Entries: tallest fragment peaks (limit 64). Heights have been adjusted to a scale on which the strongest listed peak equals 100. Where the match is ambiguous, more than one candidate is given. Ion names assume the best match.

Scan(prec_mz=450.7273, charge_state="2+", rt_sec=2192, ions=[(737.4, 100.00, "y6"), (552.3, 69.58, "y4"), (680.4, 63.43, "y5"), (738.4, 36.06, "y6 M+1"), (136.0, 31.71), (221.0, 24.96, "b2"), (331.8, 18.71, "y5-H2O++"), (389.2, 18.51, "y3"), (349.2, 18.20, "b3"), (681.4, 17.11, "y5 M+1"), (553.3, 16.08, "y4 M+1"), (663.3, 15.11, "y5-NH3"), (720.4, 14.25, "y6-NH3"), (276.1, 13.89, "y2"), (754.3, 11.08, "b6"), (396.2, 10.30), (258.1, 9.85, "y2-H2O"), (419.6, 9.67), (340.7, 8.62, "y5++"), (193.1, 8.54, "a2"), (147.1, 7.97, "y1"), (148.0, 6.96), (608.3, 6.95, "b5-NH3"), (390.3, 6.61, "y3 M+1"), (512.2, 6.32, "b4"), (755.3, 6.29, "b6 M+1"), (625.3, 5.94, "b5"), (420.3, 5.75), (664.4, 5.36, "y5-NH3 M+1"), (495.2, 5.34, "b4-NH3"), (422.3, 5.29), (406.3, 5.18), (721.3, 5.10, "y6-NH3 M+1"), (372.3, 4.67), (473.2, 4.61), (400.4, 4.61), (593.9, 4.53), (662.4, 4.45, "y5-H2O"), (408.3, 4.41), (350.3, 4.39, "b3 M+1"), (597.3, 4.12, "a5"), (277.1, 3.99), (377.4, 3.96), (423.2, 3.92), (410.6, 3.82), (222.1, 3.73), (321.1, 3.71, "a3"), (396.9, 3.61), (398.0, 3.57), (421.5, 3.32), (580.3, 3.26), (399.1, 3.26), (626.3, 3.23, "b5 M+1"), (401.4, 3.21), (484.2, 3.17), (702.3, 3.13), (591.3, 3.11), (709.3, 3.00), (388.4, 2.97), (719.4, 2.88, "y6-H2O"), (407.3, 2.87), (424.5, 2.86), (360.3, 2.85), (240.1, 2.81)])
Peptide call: YGQYLEK
Chance of being right: 0.99
Modifications: none; Formula: C42H61N9O13; Bond coverage: 6 of 6; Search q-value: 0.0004; Protein: 5'-nucleotidase (ushA, Q5ZZQ6); Organism: Mesomycoplasma hyopneumoniae; Neutral mass: 899.440 Da

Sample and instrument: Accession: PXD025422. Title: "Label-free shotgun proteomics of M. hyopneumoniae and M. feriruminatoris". Species listed for the study: Mesomycoplasma hyopneumoniae 232 and Mycoplasma feriruminatoris. Experimental condition: strain: 232; material: cells; medium: Hayflick medium without glucose with 0.5% sodium pyruvate; time: 48 h growth. Cleaved with trypsin. Instrument = LTQ Orbitrap Velos; fragmentation = CID. Fragments were measured at unit resolution, so match them within 0.5 m/z.